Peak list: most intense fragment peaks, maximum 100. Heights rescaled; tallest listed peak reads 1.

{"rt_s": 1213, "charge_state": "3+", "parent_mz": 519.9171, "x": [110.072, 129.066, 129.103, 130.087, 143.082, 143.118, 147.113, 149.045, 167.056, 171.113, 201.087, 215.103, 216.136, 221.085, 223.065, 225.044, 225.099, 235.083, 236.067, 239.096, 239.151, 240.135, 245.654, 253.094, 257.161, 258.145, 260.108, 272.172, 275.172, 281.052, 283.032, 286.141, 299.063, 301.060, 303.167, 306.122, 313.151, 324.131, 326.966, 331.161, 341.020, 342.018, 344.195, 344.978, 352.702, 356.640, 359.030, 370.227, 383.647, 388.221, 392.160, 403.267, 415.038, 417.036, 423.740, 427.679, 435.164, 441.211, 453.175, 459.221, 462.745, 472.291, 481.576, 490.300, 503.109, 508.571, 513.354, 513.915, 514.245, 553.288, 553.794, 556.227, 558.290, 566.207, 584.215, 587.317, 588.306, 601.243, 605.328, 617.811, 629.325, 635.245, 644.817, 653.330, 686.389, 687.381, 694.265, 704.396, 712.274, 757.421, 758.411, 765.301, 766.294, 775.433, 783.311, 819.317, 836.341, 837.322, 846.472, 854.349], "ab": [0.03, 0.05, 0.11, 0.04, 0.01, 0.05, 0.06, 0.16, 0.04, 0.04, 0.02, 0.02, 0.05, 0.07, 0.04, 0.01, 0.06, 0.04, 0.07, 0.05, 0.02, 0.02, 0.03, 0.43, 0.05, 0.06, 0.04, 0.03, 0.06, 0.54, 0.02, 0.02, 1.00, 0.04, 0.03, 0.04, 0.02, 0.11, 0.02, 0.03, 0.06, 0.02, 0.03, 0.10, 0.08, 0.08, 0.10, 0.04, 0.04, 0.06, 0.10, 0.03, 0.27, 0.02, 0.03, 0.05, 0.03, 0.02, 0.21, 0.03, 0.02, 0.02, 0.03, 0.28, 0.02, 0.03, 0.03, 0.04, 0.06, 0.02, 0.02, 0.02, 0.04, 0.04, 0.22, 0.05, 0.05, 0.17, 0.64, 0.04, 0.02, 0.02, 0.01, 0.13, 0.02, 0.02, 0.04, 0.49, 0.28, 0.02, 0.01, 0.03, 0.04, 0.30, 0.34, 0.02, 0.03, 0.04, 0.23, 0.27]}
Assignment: DHAEMQAAVDSKQK
Certainty: 0.99
Error: +2.7 ppm
Bond coverage: 13 of 13
From protein: Disabled homolog 2-interacting protein (DAB2IP, Q5VWQ8)
Protein's organism: Homo sapiens
Residues the ladder does not order: none
Marked peaks:
ion	m/z
imm H	110.072
y1-H2O	129.103
y1-NH3	130.087
int. AA	143.082
int. AV-CO	143.118
y1	147.113
int. AV	171.113
int. AE	201.087
int. VD	215.103
int. SK	216.136
a2	225.099
b2-H2O	235.083
y4(2+)	245.654
b2	253.094
y2-H2O	257.161
y2-NH3	258.145
int. MQ	260.108
y2	275.172
int. AVD	286.141
y5(2+)	303.167
b3-H2O	306.122
int. DSK-H2O	313.151
b3	324.131
int. DSK	331.161
int. SKQ	344.195
y6(2+)	352.702
b6(2+)	356.640
b7-NH3(2+)	383.647
y7(2+)	388.221
b7(2+)	392.160
y3	403.267
y8(2+)	423.740
b8(2+)	427.679
b4-H2O	435.164
b4	453.175
int. DSKQ	459.221
y4-H2O	472.291
y13(3+)	481.576
y4	490.300
precursor-H2O(3+)	513.915
precursor-NH3(3+)	514.245
y10(2+)	553.288
y10(2+)+i	553.794
b5-H2O	566.207
b5	584.215
y5-H2O	587.317
y5-NH3	588.306
y5	605.328
y11(2+)	617.811
y12-NH3(2+)	644.817
y12(2+)	653.330
y6-H2O	686.389
b6-H2O	694.265
y6	704.396
b6	712.274
y7-H2O	757.421
y7-NH3	758.411
b7-H2O	765.301
y7	775.433
b7	783.311
b8-H2O	836.341
b8-NH3	837.322
y8	846.472
b8	854.349

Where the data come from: Taxon: Homo sapiens. The proteins underwent trypsin digestion. Ion dissociation was performed by HCD.